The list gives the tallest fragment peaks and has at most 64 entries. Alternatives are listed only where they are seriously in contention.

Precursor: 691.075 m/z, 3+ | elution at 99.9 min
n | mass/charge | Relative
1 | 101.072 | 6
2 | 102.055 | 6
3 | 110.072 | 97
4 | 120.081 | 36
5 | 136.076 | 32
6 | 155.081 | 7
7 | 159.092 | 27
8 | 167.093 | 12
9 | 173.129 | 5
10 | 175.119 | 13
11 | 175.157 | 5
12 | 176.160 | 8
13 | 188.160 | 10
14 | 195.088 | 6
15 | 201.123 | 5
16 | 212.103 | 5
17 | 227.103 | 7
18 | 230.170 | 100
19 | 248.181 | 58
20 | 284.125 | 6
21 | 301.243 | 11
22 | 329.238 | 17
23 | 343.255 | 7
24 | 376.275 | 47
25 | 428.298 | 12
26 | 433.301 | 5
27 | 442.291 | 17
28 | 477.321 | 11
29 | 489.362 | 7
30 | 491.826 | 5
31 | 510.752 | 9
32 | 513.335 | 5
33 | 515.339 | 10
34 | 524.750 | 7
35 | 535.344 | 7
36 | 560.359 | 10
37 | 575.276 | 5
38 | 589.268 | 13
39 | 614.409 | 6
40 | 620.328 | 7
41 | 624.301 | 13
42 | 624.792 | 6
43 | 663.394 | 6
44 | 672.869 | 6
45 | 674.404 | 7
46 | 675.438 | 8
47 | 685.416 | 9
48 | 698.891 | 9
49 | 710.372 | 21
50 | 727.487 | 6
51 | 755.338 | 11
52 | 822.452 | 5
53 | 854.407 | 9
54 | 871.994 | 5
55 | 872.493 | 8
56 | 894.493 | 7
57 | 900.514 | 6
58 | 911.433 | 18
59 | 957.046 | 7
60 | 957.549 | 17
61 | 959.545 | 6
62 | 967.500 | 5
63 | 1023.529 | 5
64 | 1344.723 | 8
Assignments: 376.275 y1 +K[TMT6plex]; 489.362 y2 +L; 675.438 y3 +W; 1344.723 y9; 672.869 y9 2+; 822.452 y12 2+ +SVL; 871.994 y13 2+ +V; 329.238 b1 +[TMT6plex]-V; 515.339 b3 +VS; 614.409 b4 +V; 727.487 b5 +L; 698.891 b11 2+; 301.243 a1; 101.072 Q immonium; 110.072 H immonium; 159.092 W immonium; 230.170 intact tag; 872.493 y13 2+ isotope
Best hit: [TMT6plex]-VVSVLPIGHQDWLK[TMT6plex] plus a sodium ion in place of a proton (+21.982 Da), site not determined
Reliability: 0.90

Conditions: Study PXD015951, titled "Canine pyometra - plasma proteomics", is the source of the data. This one is from Canis lupus familiaris. Recorded for this sample: material: blood plasma. Peptides were produced with trypsin as the protease. Mass spectrometer used: Q Exactive Plus.